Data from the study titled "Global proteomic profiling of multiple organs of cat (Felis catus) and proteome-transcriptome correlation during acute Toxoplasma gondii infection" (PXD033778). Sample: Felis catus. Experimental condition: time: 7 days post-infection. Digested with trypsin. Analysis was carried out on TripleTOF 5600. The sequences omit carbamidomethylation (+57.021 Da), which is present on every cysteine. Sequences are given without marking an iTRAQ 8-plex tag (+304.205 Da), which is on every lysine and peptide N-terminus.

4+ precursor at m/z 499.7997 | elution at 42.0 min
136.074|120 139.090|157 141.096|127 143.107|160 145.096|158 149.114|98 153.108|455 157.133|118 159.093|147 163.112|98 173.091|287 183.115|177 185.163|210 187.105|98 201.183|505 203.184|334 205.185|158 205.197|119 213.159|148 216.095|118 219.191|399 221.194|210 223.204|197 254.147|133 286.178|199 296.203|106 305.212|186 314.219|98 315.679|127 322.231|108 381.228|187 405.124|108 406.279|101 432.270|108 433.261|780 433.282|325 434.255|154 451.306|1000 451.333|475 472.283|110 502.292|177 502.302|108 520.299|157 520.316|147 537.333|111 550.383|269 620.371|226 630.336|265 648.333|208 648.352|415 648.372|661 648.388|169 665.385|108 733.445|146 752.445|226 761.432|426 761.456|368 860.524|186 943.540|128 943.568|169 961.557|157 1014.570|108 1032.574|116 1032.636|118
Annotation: 305.212 (whole tag); 502.292 (b2-18); 520.299 (b2); 550.383 (y2); 620.371 (a3); 648.352 (b3); 648.388 (y3-17); 733.445 (a4); 752.445 (y4); 761.456 (b4); 860.524 (b5); 943.540 (b6-18); 961.557 (b6); 1014.570 (b7-18)
ID: QSQLVTALVSDVK
Probability correct: 99%
Mods: only the fixed ones
Formula: C74[13C]14H154N22[15N]2O27
Calculated monoisotopic mass: 1995.1826 Da
Error: -6.4 ppm
From protein: SH3 domain-containing protein (NEBL, A0ABI7Y4Q7)
Neutral mass: 1995.170 Da